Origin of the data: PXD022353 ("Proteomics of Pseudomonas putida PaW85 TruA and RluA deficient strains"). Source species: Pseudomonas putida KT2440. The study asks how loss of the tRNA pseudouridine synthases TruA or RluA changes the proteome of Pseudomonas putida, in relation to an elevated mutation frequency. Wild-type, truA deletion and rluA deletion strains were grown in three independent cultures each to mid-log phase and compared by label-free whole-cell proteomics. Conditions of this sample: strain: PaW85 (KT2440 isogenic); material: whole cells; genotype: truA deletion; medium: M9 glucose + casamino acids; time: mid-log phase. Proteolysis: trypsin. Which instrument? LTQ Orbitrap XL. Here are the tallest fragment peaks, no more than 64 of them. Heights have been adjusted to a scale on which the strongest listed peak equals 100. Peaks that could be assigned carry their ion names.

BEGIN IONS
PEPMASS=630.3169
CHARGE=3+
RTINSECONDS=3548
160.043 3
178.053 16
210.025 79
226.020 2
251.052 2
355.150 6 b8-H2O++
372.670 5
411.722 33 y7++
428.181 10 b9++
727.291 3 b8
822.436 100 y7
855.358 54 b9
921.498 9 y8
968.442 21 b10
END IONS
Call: SDHSGATAQIVPGKEYTK (confidence 60%)